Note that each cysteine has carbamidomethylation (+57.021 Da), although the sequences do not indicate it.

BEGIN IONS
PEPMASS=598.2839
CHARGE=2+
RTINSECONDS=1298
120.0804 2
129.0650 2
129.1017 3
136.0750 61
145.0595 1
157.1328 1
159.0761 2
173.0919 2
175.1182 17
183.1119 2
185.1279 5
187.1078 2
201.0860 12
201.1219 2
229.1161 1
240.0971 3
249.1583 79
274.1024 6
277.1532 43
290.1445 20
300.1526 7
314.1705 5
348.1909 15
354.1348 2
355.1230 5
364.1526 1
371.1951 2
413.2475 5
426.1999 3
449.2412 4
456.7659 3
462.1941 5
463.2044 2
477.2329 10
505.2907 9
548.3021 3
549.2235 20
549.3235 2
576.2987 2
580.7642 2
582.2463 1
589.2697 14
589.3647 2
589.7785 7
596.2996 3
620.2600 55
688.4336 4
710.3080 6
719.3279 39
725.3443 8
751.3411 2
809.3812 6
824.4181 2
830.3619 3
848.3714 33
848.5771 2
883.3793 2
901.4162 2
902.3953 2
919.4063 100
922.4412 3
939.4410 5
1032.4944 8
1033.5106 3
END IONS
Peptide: YLAEVASGDDR
Est. probability: 0.99
Modifications: none; Precursor error: +1.3 ppm; Intensity explained: 83%; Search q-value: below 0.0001; Protein: 14-3-3-like protein 2 (ftt-2, Q20655); Residues: 130-140; Neutral mass: 1194.553 Da; Order not fixed by the main ion series: G8-D9
Marked peaks: 136.0750 -> imm. Y, 145.0595 -> internal-SG, 157.1328 -> internal-LA-CO, 159.0761 -> internal-AS, 173.0919 -> internal-AE-CO, 175.1182 -> y1, 185.1279 -> internal-LA, 201.0860 -> internal-AE, 201.1219 -> internal-EV-CO, 229.1161 -> internal-EV, 249.1583 -> a2, 277.1532 -> b2, 290.1445 -> y2, 300.1526 -> internal-AEV, 314.1705 -> internal-LAE, 348.1909 -> b3, 462.1941 -> y4, 477.2329 -> b4, 548.3021 -> a5, 549.2235 -> y5, 576.2987 -> b5, 589.2697 -> precursor-H2O²⁺, 620.2600 -> y6, 719.3279 -> y7, 830.3619 -> y8-H2O, 848.3714 -> y8, 919.4063 -> y9, 1032.4944 -> y10

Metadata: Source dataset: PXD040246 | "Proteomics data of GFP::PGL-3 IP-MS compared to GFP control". Biological source: Caenorhabditis elegans. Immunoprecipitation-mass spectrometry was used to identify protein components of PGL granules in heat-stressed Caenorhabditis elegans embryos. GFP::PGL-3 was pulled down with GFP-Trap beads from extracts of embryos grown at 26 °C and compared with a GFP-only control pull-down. Sample conditions: material: embryos; treatment: heat stress (26 °C); extract: GFP-Trap immunoprecipitation. The enzyme used for digestion was trypsin. The instrument was Orbitrap Exploris 480, and the fragmentation method was HCD.